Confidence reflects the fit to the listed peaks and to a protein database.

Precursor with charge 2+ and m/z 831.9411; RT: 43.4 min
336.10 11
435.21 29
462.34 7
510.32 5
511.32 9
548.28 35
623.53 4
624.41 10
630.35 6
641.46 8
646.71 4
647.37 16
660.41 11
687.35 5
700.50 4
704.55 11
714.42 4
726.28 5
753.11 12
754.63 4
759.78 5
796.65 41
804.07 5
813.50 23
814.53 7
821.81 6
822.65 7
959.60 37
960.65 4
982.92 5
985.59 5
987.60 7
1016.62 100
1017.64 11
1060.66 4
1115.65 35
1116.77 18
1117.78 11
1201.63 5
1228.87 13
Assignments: 462.34 is y4; 660.41 is y6; 959.60 is y9; 1016.62 is y10; 1115.65 is y11; 1228.87 is y12; 336.10 is b2; 435.21 is b3; 548.28 is b4; 647.37 is b5; 704.55 is b6; 1201.63 is b11; 630.35 is b5-NH3; 687.35 is b6-NH3; 985.59 is b9-H2O; 960.65 is y9 isotope; 1017.64 is y10 isotope; 1116.77 is y11 isotope
Leading candidate: YD[Carbamidomethyl]VIVGPTTPTPAFK (70%)

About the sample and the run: The biological material was derived from Bacillus subtilis subsp. subtilis str. 168. Experimental condition: strain: 168 trp+; material: cells (intracellular proteins); extract: Lys-C digest; method: LTQ Orbitrap Elite, CID. Fragmentation: CID. Low-resolution MS/MS; allow 0.5 m/z on fragment masses.